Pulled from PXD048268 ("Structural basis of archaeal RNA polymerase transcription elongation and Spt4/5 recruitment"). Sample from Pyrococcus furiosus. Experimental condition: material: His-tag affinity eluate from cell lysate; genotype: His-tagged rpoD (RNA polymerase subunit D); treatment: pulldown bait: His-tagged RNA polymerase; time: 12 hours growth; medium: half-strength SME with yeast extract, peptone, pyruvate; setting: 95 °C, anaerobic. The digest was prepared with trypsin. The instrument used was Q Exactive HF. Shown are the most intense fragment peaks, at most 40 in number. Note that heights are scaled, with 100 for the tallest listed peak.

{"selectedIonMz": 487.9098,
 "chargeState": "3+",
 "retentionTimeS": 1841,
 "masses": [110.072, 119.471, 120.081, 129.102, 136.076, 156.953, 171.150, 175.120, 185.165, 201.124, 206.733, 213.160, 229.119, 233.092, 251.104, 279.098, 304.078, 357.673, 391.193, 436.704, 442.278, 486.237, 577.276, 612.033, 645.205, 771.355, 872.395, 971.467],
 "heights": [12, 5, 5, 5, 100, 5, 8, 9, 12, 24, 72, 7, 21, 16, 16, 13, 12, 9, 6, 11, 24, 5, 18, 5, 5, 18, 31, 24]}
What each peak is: 136.076 is imm Y | 872.395 is y7 | 971.467 is y8 | 201.124 is internal-VT | 229.119 is internal-DI | 577.276 is y4 | 771.355 is y6 | 251.104 is a2 | 279.098 is b2 | 110.072 is imm H | 185.165 is internal-IV-CO | 436.704 is y7++ | 175.120 is y1 | 357.673 is y5++ | 213.160 is internal-IV | 391.193 is y3 | 486.237 is y8++
Peptide: YDIVVTGHWSER, 99%
Explained intensity: 68% | Backbone bonds with an ion: 8 of 11 | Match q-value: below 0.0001 | Protein match: PUA domain-containing protein (PF0071, Q8U4L1) | Protein's organism: Pyrococcus furiosus | Observed mass: 1460.708 Da | Order not shown by the fragments: Y1-D2, I3-V4, S10-E11